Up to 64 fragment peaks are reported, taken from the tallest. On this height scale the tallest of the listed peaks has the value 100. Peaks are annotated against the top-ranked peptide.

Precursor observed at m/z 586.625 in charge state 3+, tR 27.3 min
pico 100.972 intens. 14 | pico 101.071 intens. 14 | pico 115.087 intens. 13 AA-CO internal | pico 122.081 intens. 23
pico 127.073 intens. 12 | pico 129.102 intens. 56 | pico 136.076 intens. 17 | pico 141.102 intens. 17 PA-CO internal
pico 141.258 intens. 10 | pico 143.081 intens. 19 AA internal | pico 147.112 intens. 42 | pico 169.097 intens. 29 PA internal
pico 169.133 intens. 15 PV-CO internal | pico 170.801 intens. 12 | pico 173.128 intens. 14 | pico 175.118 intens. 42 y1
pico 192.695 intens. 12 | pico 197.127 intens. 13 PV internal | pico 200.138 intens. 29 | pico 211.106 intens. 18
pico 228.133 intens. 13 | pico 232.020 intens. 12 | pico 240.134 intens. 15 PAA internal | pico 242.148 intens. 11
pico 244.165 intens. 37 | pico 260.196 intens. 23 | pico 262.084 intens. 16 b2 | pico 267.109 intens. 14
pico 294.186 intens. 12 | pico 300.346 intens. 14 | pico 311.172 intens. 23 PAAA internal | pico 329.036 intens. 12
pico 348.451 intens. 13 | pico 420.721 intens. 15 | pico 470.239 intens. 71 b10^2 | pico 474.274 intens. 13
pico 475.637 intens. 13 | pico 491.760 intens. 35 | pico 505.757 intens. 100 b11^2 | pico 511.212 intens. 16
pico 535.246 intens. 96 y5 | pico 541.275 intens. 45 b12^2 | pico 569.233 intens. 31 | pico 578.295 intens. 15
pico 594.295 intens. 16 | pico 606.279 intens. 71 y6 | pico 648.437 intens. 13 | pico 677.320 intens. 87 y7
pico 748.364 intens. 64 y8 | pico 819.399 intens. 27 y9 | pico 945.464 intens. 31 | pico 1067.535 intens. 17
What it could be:
1. M[Oxidation]NGGKPVPAAAAAAGSSER - strong, 90%
Molecular formula: C71H120N24O26S
Explained intensity: 54%
Bond coverage: 7 of 18
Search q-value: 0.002
Protein: Amine oxidase domain-containing protein (AXG93_4034s1080, A0A176WQ61)
Order not shown by the fragments: M1-N2, G3-A10, G15-E18

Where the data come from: Sample origin: Marchantia polymorpha. Conditions of this sample: run type: fraction series; material: thallus with rhizoids; pooled conditions: Tak-1, Tak-2, Mpfer-1, Mpmri-1; extract: strong cation exchange fractionation; fraction: SCX fraction 6. Digestion protease: trypsin. Instrument and fragmentation method: Q Exactive Plus, HCD.